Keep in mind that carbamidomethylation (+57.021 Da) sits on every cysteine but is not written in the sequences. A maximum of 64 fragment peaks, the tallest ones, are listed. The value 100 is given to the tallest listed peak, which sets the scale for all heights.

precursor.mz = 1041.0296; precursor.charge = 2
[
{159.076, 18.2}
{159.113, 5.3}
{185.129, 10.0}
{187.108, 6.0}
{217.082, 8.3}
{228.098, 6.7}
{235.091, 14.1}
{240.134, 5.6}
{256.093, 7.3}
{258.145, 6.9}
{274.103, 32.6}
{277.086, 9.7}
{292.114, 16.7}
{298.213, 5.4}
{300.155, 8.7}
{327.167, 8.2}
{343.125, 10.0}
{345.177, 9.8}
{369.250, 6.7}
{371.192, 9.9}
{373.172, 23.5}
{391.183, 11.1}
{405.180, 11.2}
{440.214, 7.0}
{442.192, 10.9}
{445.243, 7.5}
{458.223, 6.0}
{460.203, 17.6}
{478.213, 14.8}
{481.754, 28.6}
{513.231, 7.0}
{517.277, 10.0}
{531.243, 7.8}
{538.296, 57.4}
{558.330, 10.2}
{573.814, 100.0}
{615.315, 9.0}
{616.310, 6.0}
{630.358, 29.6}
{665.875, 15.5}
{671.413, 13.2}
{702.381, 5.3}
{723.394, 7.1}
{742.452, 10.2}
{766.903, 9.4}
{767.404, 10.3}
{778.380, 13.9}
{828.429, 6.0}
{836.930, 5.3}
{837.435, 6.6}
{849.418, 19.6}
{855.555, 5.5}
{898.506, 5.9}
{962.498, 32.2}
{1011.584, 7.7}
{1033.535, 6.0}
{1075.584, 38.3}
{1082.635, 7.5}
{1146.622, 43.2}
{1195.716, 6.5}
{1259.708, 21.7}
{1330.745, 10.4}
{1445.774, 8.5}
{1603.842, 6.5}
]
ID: M(ox)EKPLYALLALADSASVGTD 0.99
Modified residues: oxidation on M1 | Error: +2.3 ppm | Backbone bonds with an ion: 16 of 19 | Species: Ectocarpus siliculosus | Observed mass: 2080.045 Da | Residues whose order the peaks leave open: M1-E2, P4-L5, T19-D20
Peak annotations:
* 159.076 = int SA
* 159.113 = int SV-CO
* 185.129 = int AL
* 187.108 = int SV
* 217.082 = y2-H2O
* 235.091 = y2
* 240.134 = int EK-H2O
* 258.145 = int EK
* 274.103 = y3-H2O
* 277.086 = b2
* 292.114 = y3
* 298.213 = int ALL
* 300.155 = int LAD
* 345.177 = int SASV
* 369.250 = int ALLA
* 371.192 = int ALAD
* 373.172 = y4-H2O
* 391.183 = y4
* 405.180 = b3
* 445.243 = int PLYA
* 460.203 = y5-H2O
* 478.213 = y5
* 531.243 = y6-H2O
* 558.330 = int PLYAL
* 573.814 = b10^2+
* 615.315 = b5
* 630.358 = b11^2+
* 665.875 = b12^2+
* 671.413 = int PLYALL
* 723.394 = b13^2+
* 766.903 = b14^2+
* 767.404 = b14^2+ iso1
* 778.380 = b6
* 836.930 = b16-H2O^2+
* 837.435 = b16-H2O^2+ iso1
* 849.418 = b7
* 898.506 = b8-CH4SO
* 962.498 = b8
* 1011.584 = b9-CH4SO
* 1075.584 = b9
* 1146.622 = b10
* 1195.716 = b11-CH4SO
* 1259.708 = b11
* 1330.745 = b12
* 1445.774 = b13
* 1603.842 = b15

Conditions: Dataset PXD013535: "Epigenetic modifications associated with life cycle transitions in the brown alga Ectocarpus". Sample organism: Ectocarpus siliculosus. Recorded for this sample: strain: Ec32; material: histones from isolated nuclei; extract: acid-extracted histones, SDS-PAGE gel band, protease digest. Proteolysis was carried out with trypsin. Fragmentation was carried out by HCD, with Q Exactive HF-X as the instrument.